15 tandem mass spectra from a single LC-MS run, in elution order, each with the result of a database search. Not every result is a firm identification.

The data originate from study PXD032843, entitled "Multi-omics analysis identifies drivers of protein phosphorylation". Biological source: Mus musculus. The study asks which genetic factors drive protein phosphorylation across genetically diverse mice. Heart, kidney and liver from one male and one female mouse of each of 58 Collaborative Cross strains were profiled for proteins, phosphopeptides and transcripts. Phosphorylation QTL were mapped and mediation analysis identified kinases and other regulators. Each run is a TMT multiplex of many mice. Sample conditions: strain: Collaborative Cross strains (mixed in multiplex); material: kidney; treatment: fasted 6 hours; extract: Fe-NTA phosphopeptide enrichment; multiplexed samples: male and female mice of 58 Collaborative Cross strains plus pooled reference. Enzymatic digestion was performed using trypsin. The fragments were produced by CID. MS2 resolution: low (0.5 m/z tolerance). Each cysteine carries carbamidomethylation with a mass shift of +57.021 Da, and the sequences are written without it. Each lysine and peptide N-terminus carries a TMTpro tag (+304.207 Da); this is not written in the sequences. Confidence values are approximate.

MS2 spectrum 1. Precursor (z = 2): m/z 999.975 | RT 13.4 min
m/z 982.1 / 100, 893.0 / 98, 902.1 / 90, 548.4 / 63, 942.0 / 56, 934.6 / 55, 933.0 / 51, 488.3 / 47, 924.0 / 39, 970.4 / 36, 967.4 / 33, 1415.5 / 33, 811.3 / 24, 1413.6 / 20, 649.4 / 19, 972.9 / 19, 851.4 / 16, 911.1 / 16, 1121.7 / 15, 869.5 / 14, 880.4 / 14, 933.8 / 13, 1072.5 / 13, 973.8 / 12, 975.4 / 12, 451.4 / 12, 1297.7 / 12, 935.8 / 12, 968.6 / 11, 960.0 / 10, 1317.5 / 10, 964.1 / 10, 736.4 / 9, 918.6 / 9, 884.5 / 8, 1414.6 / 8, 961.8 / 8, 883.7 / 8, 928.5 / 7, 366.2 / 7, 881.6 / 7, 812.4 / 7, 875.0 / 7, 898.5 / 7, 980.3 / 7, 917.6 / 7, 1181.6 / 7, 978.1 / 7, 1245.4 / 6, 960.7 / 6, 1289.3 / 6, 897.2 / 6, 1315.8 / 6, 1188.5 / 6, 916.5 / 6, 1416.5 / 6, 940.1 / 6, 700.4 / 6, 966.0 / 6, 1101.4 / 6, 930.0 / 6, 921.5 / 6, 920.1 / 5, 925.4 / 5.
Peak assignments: {"y1": 451.4, "y2": 548.4, "y3": 649.4, "y4": 736.4, "y6": 934.6, "y7": 1101.4, "y8": 1188.5, "y10": 1413.6, "b4": 811.3, "b5": 898.5, "y6-H2O": 916.5, "y6-NH3": 917.6, "y10-H3PO4": 1315.8, "b2-H3PO4": 488.3, "b5-H2O": 880.4, "b6-H3PO4": 967.4, "b8-H2O": 1245.4, "b4 isotope": 812.4, "y6 isotope": 935.8, "y10 isotope": 1414.6}
What it could be:
1. NS[Phospho]PQSS[Phospho]PTSTPK, 0.95
Explained intensity: 31% | Bonds covered: 8 of 11 | Protein match: Influenza virus NS1A-binding protein homolog (Ivns1abp, Q920Q8) | Location: 321-332 | Species: Mus musculus | Observed mass: 1997.935 Da

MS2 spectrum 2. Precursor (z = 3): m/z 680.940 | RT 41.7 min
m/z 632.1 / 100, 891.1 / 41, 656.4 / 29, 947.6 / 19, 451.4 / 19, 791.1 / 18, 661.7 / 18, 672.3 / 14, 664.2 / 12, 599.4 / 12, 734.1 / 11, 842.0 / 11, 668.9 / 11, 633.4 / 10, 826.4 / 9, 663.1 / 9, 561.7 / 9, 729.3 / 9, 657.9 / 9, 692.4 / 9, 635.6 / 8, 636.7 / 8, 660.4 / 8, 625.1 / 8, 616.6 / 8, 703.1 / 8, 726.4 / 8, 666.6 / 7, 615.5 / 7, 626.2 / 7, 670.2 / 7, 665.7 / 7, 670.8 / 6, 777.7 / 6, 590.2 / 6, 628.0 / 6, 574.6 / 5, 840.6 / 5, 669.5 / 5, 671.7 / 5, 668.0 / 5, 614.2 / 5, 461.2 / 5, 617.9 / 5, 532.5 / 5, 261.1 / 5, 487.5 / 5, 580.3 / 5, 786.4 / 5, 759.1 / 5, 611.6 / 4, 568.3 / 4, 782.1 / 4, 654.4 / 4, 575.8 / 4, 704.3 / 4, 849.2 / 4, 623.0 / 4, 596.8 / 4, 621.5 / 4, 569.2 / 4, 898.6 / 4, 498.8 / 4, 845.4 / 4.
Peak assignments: {"y2": 261.1, "y4": 461.2, "y5": 590.2, "y7": 849.2, "b7++": 596.8, "b9++": 726.4, "b10++": 791.1, "b11++": 826.4, "b12++": 891.1, "b13++": 947.6, "b12-H3PO4++": 842.0}
What it could be:
1. SQCS[Phospho]DTEQMEAELE, 0.45
2. SQCSDT[Phospho]EQMEAELE, 0.30
3. S[Phospho]QCSDTEQMEAELE, 0.15
The fragments leave the site open.
Protein match: Monoacylglycerol lipase ABHD2 (Abhd2, Q9QXM0) | Location: 412-425 | Species: Mus musculus | Observed mass: 2039.798 Da

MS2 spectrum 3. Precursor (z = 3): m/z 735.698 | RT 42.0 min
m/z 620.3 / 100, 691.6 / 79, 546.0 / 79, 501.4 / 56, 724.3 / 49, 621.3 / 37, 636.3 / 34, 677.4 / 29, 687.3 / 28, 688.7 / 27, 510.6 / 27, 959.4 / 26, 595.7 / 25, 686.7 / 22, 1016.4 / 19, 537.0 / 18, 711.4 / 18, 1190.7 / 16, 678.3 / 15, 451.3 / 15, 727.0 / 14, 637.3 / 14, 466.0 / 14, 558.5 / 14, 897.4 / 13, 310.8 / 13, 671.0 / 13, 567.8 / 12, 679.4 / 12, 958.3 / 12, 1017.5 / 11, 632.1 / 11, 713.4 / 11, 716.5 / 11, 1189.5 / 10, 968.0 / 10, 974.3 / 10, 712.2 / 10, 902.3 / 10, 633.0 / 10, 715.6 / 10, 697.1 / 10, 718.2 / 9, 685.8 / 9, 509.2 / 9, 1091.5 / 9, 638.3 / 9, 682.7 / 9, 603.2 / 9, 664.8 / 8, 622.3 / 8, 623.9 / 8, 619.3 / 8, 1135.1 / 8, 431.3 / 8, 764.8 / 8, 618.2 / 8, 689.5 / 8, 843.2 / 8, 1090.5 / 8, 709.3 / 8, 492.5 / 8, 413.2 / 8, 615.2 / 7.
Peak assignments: {"y5": 620.3, "y5++": 310.8, "y7": 902.3, "y8": 1016.4, "y9++": 558.5, "y15+++": 567.8, "b3": 636.3, "b8": 1090.5, "b8++": 546.0, "b9": 1189.5, "b15++": 959.4, "y5-NH3": 603.2, "y12-H3PO4++": 623.9, "b3-H2O": 618.2, "b8-H2O++": 537.0, "y8++ or y9-H3PO4++": 509.2, "y5 isotope": 621.3, "b3 isotope": 637.3, "y8 isotope": 1017.5}
What it could be:
1. LSMPQSAAVNTT[Phospho]PPHNR, 0.80
2. LSMPQSAAVNT[Phospho]TPPHNR, 0.10
The fragments leave the site open.
Protein match: Ral GTPase-activating protein subunit beta (Ralgapb, Q8BQZ4) | Location: 368-384 | Species: Mus musculus | Observed mass: 2204.072 Da

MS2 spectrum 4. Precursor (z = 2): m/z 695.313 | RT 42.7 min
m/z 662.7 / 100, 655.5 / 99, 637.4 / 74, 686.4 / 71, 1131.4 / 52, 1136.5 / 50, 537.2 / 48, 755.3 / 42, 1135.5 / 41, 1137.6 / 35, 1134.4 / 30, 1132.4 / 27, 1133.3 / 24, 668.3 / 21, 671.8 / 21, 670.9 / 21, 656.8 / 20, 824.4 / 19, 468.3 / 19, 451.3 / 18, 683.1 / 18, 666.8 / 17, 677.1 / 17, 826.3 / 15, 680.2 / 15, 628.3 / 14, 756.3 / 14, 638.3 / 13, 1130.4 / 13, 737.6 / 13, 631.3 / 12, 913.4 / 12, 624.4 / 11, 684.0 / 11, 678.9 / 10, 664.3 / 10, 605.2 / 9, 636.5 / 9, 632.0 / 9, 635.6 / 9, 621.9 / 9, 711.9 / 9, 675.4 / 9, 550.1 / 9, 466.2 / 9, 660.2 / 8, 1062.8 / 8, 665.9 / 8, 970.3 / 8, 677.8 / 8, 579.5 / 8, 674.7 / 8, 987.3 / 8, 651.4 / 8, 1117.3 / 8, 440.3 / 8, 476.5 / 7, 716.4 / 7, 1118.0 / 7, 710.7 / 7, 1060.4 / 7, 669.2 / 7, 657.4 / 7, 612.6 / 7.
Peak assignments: {"y4": 466.2, "y5": 537.2, "y6": 668.3, "y7": 755.3, "b1": 468.3, "y6-NH3": 651.4, "y8-H3PO4": 824.4, "b3-H3PO4": 624.4, "b5-H3PO4": 826.3, "b6-H3PO4": 913.4, "b7-H3PO4": 970.3, "b8-H3PO4": 1117.3, "a1": 440.3, "parent-H2O++": 686.4, "y6 isotope": 669.2, "y7 isotope": 756.3}
What it could be:
1. YS[Phospho]SMASGFR, 0.60
2. YSS[Phospho]MASGFR, 0.40
The fragments leave the site open.
Protein match: PDZK1-interacting protein 1 (Pdzk1ip1, Q9CQH0) | Location: 83-91 | Species: Mus musculus | Observed mass: 1388.611 Da

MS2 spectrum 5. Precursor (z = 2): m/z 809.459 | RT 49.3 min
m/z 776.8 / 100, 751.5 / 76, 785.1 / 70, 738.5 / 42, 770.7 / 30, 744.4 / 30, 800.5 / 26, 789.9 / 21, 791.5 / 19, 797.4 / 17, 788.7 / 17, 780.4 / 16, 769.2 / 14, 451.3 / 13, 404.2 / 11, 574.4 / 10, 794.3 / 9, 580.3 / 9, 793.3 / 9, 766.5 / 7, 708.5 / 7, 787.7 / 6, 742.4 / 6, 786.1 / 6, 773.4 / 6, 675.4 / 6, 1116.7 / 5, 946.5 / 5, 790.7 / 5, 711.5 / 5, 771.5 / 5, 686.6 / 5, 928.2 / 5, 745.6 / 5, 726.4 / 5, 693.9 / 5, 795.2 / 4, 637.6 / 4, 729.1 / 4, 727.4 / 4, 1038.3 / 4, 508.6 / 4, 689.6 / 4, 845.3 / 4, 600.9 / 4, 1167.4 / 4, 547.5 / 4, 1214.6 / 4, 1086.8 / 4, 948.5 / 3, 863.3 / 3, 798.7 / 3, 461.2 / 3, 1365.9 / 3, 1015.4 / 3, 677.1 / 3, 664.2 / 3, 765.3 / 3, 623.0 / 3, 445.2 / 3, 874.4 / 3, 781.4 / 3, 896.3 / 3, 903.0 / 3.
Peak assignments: {"y1": 451.3, "y2": 580.3, "y8": 1214.6, "b1": 404.2, "b2": 461.2, "b3": 574.4, "b4": 675.4, "y6-H3PO4": 946.5, "y8-H3PO4": 1116.7, "b5-H3PO4": 744.4, "parent-H2O++": 800.5}
What it could be:
1. VGITS[Phospho]PVEK, 0.98
Explained intensity: 17% | Bonds covered: 6 of 8 | Protein match: Histone-lysine N-methyltransferase 2D (Kmt2d, Q6PDK2) | Location: 2593-2601 | Species: Mus musculus | Observed mass: 1616.903 Da

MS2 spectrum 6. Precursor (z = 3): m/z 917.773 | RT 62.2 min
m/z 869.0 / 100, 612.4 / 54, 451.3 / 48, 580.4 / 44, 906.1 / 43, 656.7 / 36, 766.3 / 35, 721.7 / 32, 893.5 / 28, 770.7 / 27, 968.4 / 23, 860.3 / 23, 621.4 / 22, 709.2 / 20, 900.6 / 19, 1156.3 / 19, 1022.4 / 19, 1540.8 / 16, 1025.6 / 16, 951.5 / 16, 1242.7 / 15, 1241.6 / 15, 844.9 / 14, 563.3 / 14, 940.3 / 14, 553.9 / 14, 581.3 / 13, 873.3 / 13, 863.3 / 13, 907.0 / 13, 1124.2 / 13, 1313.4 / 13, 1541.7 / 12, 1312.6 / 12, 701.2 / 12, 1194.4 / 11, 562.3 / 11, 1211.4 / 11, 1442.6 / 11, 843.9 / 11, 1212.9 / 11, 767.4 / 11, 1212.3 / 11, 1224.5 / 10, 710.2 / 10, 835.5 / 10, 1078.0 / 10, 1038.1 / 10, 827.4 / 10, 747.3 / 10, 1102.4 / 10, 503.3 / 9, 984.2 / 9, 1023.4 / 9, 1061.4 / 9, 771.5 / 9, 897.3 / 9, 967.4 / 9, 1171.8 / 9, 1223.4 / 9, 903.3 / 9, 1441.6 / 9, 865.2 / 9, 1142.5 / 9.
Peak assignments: {"y1": 451.3, "y2": 580.4, "y4": 766.3, "y6": 967.4, "y8": 1211.4, "y14++": 906.1, "b4": 827.4, "b5": 940.3, "b8": 1241.6, "b9": 1312.6, "b9++": 656.7, "b10": 1441.6, "b11": 1540.8, "b16++": 1022.4, "b2-H3PO4": 503.3, "b13-H3PO4++": 843.9, "b10++ or b11-H3PO4++": 721.7, "y2 isotope": 581.3, "y4 isotope": 767.4, "b11 isotope": 1541.7}
What it could be:
1. S[Phospho]EPELTTVAEVDESNGEEK, 0.55
2. SEPELT[Phospho]TVAEVDESNGEEK, 0.30
3. SEPELTT[Phospho]VAEVDESNGEEK, 0.15
The fragments leave the site open.
Protein match: Pleckstrin homology domain containing, family A member 5 (Plekha5, E9Q6H8) | Location: 975-993 | Species: Mus musculus | Observed mass: 2750.297 Da

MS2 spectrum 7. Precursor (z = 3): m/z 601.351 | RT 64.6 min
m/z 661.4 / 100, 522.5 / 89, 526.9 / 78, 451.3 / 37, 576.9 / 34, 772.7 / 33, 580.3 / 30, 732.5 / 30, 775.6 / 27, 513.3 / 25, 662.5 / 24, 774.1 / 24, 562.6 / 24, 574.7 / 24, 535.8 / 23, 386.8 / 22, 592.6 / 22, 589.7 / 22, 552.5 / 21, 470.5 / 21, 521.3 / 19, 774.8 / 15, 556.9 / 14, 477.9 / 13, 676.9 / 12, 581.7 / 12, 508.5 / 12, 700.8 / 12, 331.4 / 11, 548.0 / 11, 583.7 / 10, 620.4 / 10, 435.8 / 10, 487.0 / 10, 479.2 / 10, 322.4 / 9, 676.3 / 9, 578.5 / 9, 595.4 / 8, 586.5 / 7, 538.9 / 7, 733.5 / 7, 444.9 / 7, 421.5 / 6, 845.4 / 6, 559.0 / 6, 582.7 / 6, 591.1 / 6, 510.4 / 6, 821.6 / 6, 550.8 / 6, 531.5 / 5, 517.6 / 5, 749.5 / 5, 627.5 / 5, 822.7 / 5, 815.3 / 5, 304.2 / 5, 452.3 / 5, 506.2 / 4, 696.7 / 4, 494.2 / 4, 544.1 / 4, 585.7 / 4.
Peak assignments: {"y1": 451.3, "y3": 661.4, "y3++": 331.4, "y4": 732.5, "y5": 845.4, "y7++": 531.5, "b4++": 435.8, "b5++": 479.2, "b6++": 535.8, "b9++": 676.3, "b3-H3PO4++": 322.4, "b4-H3PO4++": 386.8, "b5-H2O++": 470.5, "b6-H3PO4++": 487.0, "b6-H2O++": 526.9, "b7-H3PO4++": 522.5, "b9-H3PO4++": 627.5, "parent-H2O+++": 595.4, "y1 isotope": 452.3, "y3 isotope": 662.5, "y4 isotope": 733.5}
What it could be:
1. RLS[Phospho]ESLAPIK, 0.85
Explained intensity: 49% | Bonds covered: 6 of 9 | Protein match: Erythrocyte membrane protein band 4.1 like 3 (Epb41l3, A0A5F8MPE1) | Location: 654-663 | Species: Mus musculus | Observed mass: 1801.031 Da

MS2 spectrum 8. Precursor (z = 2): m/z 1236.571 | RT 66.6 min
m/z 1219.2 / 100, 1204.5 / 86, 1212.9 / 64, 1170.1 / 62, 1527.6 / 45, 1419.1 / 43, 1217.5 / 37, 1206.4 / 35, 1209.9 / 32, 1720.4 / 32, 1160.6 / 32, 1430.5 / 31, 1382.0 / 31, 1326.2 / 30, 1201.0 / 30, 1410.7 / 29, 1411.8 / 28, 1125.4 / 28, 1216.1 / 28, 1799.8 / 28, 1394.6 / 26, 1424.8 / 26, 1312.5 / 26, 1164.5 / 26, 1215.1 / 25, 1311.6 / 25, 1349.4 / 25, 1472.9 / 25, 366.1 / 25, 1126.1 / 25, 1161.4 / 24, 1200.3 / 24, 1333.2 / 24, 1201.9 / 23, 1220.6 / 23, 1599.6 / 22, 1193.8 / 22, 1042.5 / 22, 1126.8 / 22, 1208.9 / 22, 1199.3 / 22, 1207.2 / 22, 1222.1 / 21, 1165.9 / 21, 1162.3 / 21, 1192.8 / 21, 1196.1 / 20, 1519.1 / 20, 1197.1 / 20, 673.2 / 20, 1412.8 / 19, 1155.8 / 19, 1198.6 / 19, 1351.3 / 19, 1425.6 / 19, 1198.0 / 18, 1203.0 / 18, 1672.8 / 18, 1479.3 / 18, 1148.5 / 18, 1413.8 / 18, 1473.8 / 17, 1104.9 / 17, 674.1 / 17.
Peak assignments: {"y9": 1125.4, "y10": 1311.6, "y11": 1410.7, "y10 isotope": 1312.5, "y11 isotope": 1411.8}
What it could be:
1. S[Phospho]SDSWDVWGSGSASNNK, 0.45
2. SS[Phospho]DSWDVWGSGSASNNK, 0.25
3. SSDS[Phospho]WDVWGSGSASNNK, 0.20
The fragments leave the site open.
Protein match: ADP-ribosylation factor GTPase-activating protein 1 (Arfgap1, Q9EPJ9) | Location: 359-375 | Species: Mus musculus | Observed mass: 2471.127 Da

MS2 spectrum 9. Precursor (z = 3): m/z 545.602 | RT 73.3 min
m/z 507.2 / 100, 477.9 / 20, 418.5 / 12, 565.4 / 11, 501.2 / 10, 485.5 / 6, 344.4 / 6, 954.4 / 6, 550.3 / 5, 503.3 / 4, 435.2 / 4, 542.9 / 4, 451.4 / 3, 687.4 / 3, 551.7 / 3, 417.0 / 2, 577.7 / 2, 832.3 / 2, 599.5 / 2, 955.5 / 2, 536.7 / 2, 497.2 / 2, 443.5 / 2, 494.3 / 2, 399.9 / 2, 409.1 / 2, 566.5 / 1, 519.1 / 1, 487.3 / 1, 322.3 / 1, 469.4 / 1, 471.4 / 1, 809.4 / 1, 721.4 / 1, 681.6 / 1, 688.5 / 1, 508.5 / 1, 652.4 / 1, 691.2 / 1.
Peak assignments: {"y3": 435.2, "y4": 550.3, "y5": 687.4, "y5++": 344.4, "b1": 418.5, "b2": 565.4, "b7-H3PO4++": 551.7, "b2 isotope": 566.5, "y5 isotope": 688.5}
What it could be:
1. IFSS[Phospho]EHDIFR, 0.95
2. IFS[Phospho]SEHDIFR, 0.05
The fragments leave the site open.
Explained intensity: 20% | Bonds covered: 5 of 9 | Protein match: Long-chain specific acyl-CoA dehydrogenase, mitochondrial (Acadl, P51174) | Location: 52-61 | Species: Mus musculus | Observed mass: 1633.784 Da

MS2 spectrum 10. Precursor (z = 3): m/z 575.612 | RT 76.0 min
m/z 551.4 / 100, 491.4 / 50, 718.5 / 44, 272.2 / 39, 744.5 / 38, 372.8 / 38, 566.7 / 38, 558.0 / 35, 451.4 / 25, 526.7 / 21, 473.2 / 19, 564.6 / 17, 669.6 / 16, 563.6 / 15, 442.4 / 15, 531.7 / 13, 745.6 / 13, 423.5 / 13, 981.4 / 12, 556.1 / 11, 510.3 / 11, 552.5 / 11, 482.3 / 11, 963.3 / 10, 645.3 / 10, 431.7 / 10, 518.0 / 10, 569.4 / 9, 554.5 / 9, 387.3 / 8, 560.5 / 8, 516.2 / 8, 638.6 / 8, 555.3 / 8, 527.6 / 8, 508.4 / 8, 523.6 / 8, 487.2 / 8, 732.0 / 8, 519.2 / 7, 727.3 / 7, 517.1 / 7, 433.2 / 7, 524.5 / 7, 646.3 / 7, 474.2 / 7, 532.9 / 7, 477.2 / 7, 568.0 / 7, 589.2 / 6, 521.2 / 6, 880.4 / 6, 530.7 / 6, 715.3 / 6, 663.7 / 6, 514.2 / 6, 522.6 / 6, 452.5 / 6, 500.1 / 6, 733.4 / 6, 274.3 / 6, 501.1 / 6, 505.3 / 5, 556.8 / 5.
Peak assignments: {"y2": 272.2, "y3": 387.3, "y6": 744.5, "y6++": 372.8, "y7++": 423.5, "b4": 733.4, "b5": 880.4, "b6": 981.4, "b6++": 491.4, "b4-H2O": 715.3, "b6-H3PO4++": 442.4, "b8-H3PO4++": 564.6, "b10-H2O++": 718.5, "y4-H2O or b6-H2O++": 482.3, "y6 isotope": 745.6}
What it could be:
1. SS[Phospho]SSFTPFIDPR, 0.45
2. S[Phospho]SSSFTPFIDPR, 0.25
3. SSS[Phospho]SFTPFIDPR, 0.15
4. SSSS[Phospho]FTPFIDPR, 0.05
The fragments leave the site open.
Observed mass: 1723.814 Da

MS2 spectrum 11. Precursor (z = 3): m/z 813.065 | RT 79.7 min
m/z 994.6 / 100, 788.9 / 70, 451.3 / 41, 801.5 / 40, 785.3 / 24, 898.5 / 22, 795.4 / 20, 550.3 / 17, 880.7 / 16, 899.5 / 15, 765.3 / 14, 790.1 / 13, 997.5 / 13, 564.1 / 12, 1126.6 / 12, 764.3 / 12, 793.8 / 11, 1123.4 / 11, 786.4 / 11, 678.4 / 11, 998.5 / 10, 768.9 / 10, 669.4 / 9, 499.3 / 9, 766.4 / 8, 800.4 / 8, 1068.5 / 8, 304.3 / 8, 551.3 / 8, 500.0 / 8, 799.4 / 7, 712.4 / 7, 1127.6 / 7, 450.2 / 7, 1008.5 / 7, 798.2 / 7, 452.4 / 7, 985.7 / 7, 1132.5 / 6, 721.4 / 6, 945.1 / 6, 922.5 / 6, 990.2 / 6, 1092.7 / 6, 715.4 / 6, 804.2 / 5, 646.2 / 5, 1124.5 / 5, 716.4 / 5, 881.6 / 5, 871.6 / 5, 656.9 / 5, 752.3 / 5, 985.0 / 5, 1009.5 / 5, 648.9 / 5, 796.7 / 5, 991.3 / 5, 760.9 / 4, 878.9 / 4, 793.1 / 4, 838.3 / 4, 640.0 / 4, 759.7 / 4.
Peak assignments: {"y3": 451.3, "y4": 550.3, "y5": 678.4, "y6": 765.3, "y8": 1008.5, "y9": 1123.4, "b4": 785.3, "b5": 898.5, "b6": 997.5, "b6++": 499.3, "b7": 1126.6, "b10++": 715.4, "b13++": 880.7, "b9-H2O++": 648.9, "b15-H2O++": 985.0, "y3 isotope": 452.4, "y4 isotope": 551.3, "y6 isotope": 766.4, "b4 isotope": 786.4, "b5 isotope": 899.5, "b6 isotope": 998.5, "y8 isotope": 1009.5, "y9 isotope": 1124.5, "b7 isotope": 1127.6}
What it could be:
1. TS[Phospho]LVIVESTDDQSQVFER, 0.75
2. T[Phospho]SLVIVESTDDQSQVFER, 0.25
The fragments leave the site open.
Protein match: Ankyrin-2 (Ank2, Q8C8R3) | Location: 3785-3802 | Species: Mus musculus | Observed mass: 2436.173 Da

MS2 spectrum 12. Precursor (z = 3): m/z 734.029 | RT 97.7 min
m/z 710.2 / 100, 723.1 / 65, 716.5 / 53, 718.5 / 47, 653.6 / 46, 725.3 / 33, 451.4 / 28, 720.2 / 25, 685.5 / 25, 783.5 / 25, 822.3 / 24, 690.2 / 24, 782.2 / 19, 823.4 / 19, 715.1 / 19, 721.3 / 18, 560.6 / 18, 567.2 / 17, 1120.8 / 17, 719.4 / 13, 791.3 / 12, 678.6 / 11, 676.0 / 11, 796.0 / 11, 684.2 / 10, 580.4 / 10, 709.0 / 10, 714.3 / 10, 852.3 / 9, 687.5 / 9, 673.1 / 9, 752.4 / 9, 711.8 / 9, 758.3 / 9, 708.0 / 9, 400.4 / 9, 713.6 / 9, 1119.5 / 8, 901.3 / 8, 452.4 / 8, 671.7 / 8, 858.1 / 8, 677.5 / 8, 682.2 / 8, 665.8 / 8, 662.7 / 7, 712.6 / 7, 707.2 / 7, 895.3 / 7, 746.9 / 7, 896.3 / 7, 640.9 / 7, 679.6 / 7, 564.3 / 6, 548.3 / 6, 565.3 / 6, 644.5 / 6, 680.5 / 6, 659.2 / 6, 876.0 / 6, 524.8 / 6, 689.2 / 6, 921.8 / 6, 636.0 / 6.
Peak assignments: {"y3": 400.4, "y4": 567.2, "y6": 782.2, "y7": 895.3, "y11++": 690.2, "y12++": 725.3, "b5": 822.3, "b8": 1119.5, "b8++": 560.6, "b9++": 653.6, "b10++": 710.2, "y6-H3PO4": 684.2, "y11-H3PO4++": 640.9, "b13++ or b6-H2O": 901.3}
What it could be:
1. FIGEAPEAWLSQS[Phospho]PQR, 0.98
Explained intensity: 33% | Bonds covered: 7 of 15 | Protein match: PDZ domain-containing protein 2 (Pdzd2, E9Q1M1) | Location: 1407-1422 | Species: Mus musculus | Observed mass: 2199.065 Da

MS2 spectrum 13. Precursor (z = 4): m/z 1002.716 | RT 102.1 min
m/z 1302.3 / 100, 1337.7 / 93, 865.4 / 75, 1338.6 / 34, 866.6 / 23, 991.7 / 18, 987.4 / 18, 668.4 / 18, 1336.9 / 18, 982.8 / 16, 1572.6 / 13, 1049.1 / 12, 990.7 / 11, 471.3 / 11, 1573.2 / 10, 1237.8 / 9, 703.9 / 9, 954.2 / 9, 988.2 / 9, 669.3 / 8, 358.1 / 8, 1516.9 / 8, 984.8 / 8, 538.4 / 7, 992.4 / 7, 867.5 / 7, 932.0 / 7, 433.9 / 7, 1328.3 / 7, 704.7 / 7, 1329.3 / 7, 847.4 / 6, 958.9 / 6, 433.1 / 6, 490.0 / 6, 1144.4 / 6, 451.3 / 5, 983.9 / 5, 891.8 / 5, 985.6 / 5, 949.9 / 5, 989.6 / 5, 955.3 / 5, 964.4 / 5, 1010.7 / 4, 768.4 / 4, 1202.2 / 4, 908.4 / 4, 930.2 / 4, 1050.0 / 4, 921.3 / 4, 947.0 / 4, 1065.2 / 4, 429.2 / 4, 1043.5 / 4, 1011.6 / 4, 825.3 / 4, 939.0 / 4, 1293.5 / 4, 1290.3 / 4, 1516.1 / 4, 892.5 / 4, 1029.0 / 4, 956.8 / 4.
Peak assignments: {"y1": 451.3, "y2": 538.4, "y5": 865.4, "y9++": 668.4, "y10++": 703.9, "b6": 1043.5, "b16++": 1029.0, "y5-H2O": 847.4, "b26++ or b11-NH3": 1572.6, "y5 isotope": 866.6}
What it could be:
1. TVPT[Phospho]EMQFLASSEGGHTEDAEAPMELPDDSK, 0.30
2. TVPTEMQFLASS[Phospho]EGGHTEDAEAPMELPDDSK, 0.20
3. TVPTEMQFLAS[Phospho]SEGGHTEDAEAPMELPDDSK, 0.20
4. T[Phospho]VPTEMQFLASSEGGHTEDAEAPMELPDDSK, 0.15
The fragments leave the site open.
Protein match: Na(+)/dicarboxylate cotransporter 3 (Slc13a3, Q91Y63) | Location: 190-220 | Species: Mus musculus | Observed mass: 4006.835 Da

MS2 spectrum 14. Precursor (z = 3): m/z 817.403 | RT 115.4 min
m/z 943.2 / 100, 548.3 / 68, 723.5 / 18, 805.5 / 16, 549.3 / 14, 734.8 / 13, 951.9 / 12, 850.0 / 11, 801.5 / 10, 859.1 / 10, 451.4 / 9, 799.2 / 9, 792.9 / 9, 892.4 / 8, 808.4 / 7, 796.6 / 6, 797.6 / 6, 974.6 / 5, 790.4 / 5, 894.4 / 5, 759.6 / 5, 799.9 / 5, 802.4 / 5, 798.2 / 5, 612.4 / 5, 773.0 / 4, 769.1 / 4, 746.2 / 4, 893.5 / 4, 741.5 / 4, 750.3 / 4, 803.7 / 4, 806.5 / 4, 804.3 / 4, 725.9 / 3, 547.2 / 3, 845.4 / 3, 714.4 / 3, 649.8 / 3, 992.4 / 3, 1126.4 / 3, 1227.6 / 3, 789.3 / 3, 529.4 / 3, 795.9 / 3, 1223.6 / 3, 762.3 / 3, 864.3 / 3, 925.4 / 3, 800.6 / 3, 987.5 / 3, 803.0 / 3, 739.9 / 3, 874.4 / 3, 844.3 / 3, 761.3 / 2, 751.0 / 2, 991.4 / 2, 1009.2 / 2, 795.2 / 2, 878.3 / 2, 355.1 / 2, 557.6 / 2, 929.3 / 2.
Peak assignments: {"y1": 451.4, "y2": 548.3, "y13++": 943.2, "b5": 864.3, "b7": 1126.4, "b10++": 723.5, "b13++": 859.1, "b12-H2O++": 799.2, "b13-H2O++": 850.0, "b14++ or b15-H3PO4++": 951.9, "y2 isotope": 549.3}
What it could be:
1. SSSMS[Phospho]YVDGFIGTWPK, 0.30
2. SSS[Phospho]MSYVDGFIGTWPK, 0.30
3. SS[Phospho]SMSYVDGFIGTWPK, 0.25
4. S[Phospho]SSMSYVDGFIGTWPK, 0.10
The fragments leave the site open.
Protein match: Calmodulin-regulated spectrin-associated protein 2 (Camsap2, Q8C1B1) | Location: 389-404 | Species: Mus musculus | Observed mass: 2449.187 Da

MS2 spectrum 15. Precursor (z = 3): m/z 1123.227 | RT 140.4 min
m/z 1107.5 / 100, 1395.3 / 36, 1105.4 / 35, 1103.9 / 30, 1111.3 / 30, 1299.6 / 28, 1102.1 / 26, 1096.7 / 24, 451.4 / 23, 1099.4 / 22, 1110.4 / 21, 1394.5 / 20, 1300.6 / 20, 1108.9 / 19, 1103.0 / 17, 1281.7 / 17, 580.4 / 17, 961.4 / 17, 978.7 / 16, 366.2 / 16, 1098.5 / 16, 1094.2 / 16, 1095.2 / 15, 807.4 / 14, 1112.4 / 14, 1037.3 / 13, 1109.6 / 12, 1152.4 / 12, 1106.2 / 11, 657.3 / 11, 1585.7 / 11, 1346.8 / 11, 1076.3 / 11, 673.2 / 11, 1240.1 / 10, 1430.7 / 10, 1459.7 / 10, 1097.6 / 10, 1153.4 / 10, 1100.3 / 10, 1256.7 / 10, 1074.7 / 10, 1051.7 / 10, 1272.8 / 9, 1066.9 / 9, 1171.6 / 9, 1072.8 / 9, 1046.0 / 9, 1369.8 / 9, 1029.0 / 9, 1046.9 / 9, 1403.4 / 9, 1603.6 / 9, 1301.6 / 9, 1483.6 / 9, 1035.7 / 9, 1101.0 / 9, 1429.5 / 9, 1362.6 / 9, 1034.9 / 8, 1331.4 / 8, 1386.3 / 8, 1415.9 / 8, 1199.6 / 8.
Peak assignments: {"y1": 451.4, "y2": 580.4, "y4": 807.4, "y8": 1299.6, "y17++": 1099.4, "b6": 961.4, "b8": 1171.6, "b10": 1429.5, "b16++": 978.7, "b24++": 1459.7, "b12-H2O": 1585.7, "b17++ or y16++": 1034.9}
What it could be:
1. SSS[Phospho]LSDPLEESSPIAAIFDTENLEK, 0.30
2. SS[Phospho]SLSDPLEESSPIAAIFDTENLEK, 0.30
3. SSSLS[Phospho]DPLEESSPIAAIFDTENLEK, 0.25
4. S[Phospho]SSLSDPLEESSPIAAIFDTENLEK, 0.10
The fragments leave the site open.
Protein match: Desmoplakin (Dsp, E9Q557) | Location: 2618-2642 | Species: Mus musculus | Observed mass: 3366.659 Da